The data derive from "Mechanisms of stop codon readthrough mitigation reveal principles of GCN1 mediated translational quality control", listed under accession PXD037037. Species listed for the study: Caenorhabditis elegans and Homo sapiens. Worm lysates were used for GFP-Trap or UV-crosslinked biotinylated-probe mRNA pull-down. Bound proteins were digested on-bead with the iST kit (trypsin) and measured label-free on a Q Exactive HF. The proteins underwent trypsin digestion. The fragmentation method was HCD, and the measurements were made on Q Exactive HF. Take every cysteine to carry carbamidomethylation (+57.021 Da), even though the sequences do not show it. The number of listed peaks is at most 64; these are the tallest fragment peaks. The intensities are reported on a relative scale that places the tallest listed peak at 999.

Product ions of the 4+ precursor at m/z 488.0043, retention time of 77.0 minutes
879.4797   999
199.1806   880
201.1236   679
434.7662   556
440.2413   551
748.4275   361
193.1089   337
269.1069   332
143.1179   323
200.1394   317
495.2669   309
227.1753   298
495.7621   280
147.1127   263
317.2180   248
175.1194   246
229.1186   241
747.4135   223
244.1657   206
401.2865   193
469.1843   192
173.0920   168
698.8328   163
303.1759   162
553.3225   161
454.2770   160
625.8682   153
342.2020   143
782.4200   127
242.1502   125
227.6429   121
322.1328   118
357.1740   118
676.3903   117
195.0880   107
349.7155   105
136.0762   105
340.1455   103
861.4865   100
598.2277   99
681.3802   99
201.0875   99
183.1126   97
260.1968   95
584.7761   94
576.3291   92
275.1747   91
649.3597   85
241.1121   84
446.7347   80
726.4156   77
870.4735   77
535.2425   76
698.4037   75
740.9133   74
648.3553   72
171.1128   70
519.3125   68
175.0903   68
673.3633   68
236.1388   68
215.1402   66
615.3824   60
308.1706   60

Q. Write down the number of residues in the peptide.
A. 17 residues long.

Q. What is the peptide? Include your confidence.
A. HMAEETVDRVVEVHGLK [confident]

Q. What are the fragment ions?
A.
  147.1127 y1
  227.6429 y4++
  241.1121 a2
  260.1968 y2
  269.1069 b2
  308.1706 internal-HGL
  317.2180 y3
  322.1328 b3-H2O
  340.1455 b3
  454.2770 y4
  469.1843 b4
  535.2425 b9++
  576.3291 y10++
  584.7761 b10++
  598.2277 b5
  625.8682 y11++
  676.3903 y12++
  698.8328 b12++
  740.9133 y13++